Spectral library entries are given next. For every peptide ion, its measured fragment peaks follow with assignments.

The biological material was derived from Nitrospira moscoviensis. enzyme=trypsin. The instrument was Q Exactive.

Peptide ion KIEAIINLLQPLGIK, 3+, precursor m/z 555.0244
120.081;24% 127.039;6% 129.103;57%(y(1)-18) 130.065;4%
130.087;9%(y(1)-17) 131.118;4% 136.076;9% 143.119;9%
145.050;4% 147.113;17%(y(1)) 155.118;7% 157.133;7%
159.092;11% 171.113;4% 173.045;10% 173.080;5%
173.129;14% 175.119;7% 183.113;8% 183.150;12%
197.166;11% 198.124;4% 199.180;8% 200.140;12%
201.087;5% 201.123;9% 208.108;7% 211.144;9%
214.192;5%(a(2)) 215.140;5% 225.124;3% 226.119;5%
227.091;8% 227.126;29% 227.175;5% 228.135;19%
242.151;10% 242.187;12%(b(2)) 243.134;5% 249.124;3%
256.203;6% 260.139;5% 260.197;19%(y(2)) 268.166;29%(int PLG)
284.160;5% 288.135;5% 294.182;8% 296.198;6%
311.208;3% 314.172;13%(int IEA) 317.219;29%(y(3)) 319.205;3%
321.191;3% 322.178;7% 323.703;5% 327.276;4%
339.204;4%(int LQP) 341.218;13%(int IIN) 343.727;3% 351.176;4%
353.219;4%(b(3)-18) 353.256;20% 371.232;5%(b(3)) 373.282;4%
379.198;16% 381.250;14%(int PLGI) 399.261;6% 412.259;4%(int AIIN)
427.259;7%(int IEAI) 430.303;12%(y(4)) 440.289;3% 442.267;7%(b(4))
463.304;3% 464.290;8% 474.331;5% 491.300;3%
492.286;3% 509.310;6% 510.333;3%(y(5)-17) 527.357;100%(y(5))
537.342;3%(b(5)-18) 538.330;3%(b(5)-17) 621.399;8% 637.406;27%
638.392;47%(y(6)-17) 640.416;4% 652.368;5% 655.414;15%(y(6))
668.435;22%(b(6)) 747.447;3% 754.496;4% 765.452;13%(b(7)-17)
768.499;25%(y(7)) 770.520;3% 782.479;35%(b(7)) 867.568;5%(a(8))
878.532;6%(b(8)-17) 881.583;5%(y(8)) 895.563;17%(b(8)) 995.600;4%
Assignment confidence: 99%